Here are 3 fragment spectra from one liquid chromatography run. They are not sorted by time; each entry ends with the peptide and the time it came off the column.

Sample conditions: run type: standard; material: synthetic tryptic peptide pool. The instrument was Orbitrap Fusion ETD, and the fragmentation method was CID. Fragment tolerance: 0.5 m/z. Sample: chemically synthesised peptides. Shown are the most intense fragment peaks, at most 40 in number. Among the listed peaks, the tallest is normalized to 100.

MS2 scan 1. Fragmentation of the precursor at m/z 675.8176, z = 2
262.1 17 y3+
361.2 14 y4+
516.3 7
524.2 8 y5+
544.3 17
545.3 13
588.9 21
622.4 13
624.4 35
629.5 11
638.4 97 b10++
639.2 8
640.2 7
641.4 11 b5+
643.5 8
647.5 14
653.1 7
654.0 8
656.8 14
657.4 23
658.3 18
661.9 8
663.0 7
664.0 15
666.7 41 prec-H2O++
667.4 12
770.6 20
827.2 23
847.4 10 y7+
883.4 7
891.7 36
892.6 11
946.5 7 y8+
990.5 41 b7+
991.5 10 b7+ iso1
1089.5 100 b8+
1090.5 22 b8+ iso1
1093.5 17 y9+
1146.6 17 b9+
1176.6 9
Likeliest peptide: WAFVHWYVGEG
Est. probability: 0.99
RT (min): 48.2

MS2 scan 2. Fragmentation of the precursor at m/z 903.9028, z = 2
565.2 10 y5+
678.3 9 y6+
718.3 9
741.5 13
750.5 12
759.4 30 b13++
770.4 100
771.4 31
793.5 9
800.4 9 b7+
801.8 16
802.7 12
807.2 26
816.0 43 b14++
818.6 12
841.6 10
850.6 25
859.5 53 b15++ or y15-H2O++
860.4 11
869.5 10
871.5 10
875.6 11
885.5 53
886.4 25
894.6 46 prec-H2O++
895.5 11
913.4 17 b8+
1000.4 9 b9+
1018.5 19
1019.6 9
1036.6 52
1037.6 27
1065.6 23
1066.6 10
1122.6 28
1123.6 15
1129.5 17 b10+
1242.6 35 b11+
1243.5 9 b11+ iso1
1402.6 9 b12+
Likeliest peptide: ADFSHNQISEIC[Carbamidomethyl]DLSA
Est. probability: 0.99
RT (min): 38.3

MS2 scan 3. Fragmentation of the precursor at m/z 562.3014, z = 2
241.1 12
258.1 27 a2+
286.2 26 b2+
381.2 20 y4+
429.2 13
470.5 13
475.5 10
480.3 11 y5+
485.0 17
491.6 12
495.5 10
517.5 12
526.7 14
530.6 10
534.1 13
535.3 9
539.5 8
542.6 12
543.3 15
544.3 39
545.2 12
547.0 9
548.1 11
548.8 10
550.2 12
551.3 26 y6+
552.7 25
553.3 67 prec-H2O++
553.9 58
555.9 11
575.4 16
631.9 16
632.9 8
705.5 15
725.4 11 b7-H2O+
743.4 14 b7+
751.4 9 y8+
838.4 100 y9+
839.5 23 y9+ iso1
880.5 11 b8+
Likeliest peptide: WVSSLAVHPAG
Est. probability: 0.99
RT (min): 32.8